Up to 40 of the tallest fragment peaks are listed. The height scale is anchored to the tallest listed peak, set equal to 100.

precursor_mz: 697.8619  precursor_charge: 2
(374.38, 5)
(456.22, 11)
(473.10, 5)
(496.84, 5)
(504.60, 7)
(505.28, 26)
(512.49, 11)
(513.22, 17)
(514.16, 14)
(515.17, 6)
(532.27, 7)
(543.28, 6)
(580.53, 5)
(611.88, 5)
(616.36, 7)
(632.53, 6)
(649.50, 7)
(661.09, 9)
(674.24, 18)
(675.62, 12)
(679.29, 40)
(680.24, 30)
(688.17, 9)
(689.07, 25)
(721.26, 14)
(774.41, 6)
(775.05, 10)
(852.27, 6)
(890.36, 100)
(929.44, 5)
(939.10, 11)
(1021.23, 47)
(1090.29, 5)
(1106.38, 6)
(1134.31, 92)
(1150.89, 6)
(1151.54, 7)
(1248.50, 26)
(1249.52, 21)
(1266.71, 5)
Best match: SRLVSMTDMLNK, near certain, 99%
PTMs: none
Formula: C57H103N17O19S2
Backbone bonds with an ion: 8 of 11
Organism: Trichococcus patagoniensis
Identified fragments: y3 374.38 | b4 456.22 | y4 505.28 | b5 543.28 | b6 674.24 | p-H2O++ 689.07 | y6 721.26 | y7 852.27 | b8 890.36 | y8 939.10 | b9 1021.23 | a10 1106.38 | b10 1134.31 | y10 1151.54 | b11 1248.50 | b11 iso1 1249.52

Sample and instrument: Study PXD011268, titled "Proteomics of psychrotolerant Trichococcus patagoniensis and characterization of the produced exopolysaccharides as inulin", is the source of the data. Sample from Trichococcus patagoniensis. Recorded for this sample: strain: DSM 18806T; material: cells; treatment: growth at 0 °C; extract: French press lysate, in-gel tryptic digest; fraction: gel slice d. Enzyme used for proteolysis: trypsin. Instrument: LTQ Orbitrap, CID. The fragment scans are low resolution (about ±0.5 m/z).